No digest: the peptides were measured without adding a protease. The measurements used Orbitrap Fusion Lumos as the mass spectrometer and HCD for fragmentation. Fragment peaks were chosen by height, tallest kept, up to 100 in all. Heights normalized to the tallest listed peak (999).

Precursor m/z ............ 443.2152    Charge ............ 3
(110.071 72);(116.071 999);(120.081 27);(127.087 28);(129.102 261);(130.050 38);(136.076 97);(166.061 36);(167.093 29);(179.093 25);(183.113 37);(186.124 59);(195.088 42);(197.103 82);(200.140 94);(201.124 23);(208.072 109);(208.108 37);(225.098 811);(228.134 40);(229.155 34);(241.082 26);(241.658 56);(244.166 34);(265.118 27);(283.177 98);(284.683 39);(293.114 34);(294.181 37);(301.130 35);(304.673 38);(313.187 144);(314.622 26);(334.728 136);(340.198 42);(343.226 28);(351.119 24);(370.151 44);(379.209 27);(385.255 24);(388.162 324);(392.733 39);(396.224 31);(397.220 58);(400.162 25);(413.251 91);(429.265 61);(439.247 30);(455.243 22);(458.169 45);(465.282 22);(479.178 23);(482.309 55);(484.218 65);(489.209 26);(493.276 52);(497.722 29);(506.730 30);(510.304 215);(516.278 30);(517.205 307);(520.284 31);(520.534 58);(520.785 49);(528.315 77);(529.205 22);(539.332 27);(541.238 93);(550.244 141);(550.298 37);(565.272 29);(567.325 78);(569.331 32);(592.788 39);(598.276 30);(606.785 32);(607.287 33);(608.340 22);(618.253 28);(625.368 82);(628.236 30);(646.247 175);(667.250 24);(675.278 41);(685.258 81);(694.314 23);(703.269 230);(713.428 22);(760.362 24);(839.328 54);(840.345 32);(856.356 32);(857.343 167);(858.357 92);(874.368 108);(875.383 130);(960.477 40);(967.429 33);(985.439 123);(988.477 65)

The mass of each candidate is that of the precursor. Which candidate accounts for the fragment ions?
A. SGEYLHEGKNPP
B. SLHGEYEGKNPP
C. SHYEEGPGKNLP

Candidate C: SHYEEGPGKNLP. Matched b and y ions per candidate: 4 for A, 4 for B and 14 for C.

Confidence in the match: 99%
Ion assignments:
110.07	immonium H
116.07	y1
136.08	immonium Y
186.12	int(GK)
197.10	a2
200.14	int(NL-CO)
225.10	b2
228.13	int(NL)
229.16	y2
265.12	int(YE-CO)
283.18	int(PGK)
293.11	int(YE)
301.13	int(HY)
304.67	y6-NH3^2
313.19	y6^2
314.62	b5-H2O^2
340.20	int(GPGK)
370.15	b3-H2O
388.16	b3
397.22	int(PGKN)
413.25	int(GKNL)
479.18	int(YEEG)
484.22	b9-H2O^2
489.21	a4
510.30	int(PGKNL)
517.21	b4
528.32	y5
541.24	b10-H2O^2
550.24	b10^2
598.28	b11-NH3^2
606.79	b11^2
607.29	b11^2 M+1
608.34	y6-NH3
618.25	a5
625.37	y6
628.24	b5-H2O
646.25	b5
675.28	a6
685.26	b6-H2O
703.27	b6
839.33	b8-H2O
857.34	b8
967.43	b9-H2O
985.44	b9